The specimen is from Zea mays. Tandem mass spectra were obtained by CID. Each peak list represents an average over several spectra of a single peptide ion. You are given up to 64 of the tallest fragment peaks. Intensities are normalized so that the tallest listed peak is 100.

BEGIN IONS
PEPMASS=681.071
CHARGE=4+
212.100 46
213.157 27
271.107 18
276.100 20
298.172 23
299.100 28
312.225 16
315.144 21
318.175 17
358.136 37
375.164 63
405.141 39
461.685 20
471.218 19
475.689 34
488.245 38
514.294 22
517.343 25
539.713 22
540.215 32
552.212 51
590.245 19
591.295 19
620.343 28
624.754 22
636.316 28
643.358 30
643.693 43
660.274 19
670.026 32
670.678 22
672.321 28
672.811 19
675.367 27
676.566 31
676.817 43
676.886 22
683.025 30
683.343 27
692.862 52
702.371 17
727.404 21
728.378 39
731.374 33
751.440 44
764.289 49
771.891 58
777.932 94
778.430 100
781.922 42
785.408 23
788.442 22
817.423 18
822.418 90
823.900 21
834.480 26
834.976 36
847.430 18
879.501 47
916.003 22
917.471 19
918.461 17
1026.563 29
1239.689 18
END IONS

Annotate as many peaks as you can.
318.175,y3
514.294,y5
636.316,y12 2+
692.862,y13 2+
728.378,y14 2+
771.891,y15 2+
822.418,y16 2+
591.295,y17 3+
276.100,b2
405.141,b3
552.212,b4
764.289,b6
212.100,b2-CH4SO
676.566,precursor-H2O 4+
676.817,precursor-NH3 4+
298.172,internal TPV

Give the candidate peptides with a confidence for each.
M[Oxidation]QEFPDWQTSALSDGLHFTPVGNK (prob. 99%)

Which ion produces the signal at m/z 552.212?
The m/z 552.212 peak is b4, meaning the first 4 residues (MQEF), charge 1+.

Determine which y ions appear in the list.
y3, y5, y12, y13, y14, y15, y16 and y17.